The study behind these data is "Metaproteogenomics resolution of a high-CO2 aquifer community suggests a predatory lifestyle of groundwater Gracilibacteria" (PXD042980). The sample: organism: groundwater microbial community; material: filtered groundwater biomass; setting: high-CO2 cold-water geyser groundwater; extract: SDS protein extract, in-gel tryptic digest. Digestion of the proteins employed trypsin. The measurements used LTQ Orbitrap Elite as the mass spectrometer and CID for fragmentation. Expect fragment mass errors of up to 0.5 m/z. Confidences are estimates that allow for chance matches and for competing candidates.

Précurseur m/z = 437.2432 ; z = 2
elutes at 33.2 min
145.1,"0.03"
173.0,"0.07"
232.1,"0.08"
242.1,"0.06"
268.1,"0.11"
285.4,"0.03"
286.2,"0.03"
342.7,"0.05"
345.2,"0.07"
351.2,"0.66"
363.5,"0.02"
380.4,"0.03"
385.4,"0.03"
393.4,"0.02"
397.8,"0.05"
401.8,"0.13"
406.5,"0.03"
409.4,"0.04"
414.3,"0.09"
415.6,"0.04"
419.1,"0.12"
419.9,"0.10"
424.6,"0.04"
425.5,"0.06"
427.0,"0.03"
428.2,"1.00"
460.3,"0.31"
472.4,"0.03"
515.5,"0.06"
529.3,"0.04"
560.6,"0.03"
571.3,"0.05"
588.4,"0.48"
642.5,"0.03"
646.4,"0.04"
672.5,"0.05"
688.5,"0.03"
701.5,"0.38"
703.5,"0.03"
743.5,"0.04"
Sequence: ATLQDLGR
Probability: 99%
Other possibilities: nothing close
Elemental formula: C36H64N12O13
Calculated mass: 872.4716 Da
Precursor error: +0.3 ppm
Cleavages seen: 6 of 7
Order not fixed by the main ion series: G7-R8
Ions assigned: 428.2 [precursor-H2O 2+] | 351.2 [y6 2+] | 588.4 [y5] | 701.5 [y6] | 460.3 [y4] | 401.8 [y7 2+] | 268.1 [b3-H2O] | 414.3 [b4] | 232.1 [y2] | 173.0 [b2] | 345.2 [y3] | 571.3 [y5-NH3] | 529.3 [b5] | 286.2 [b3] | 145.1 [a2] | 642.5 [b6]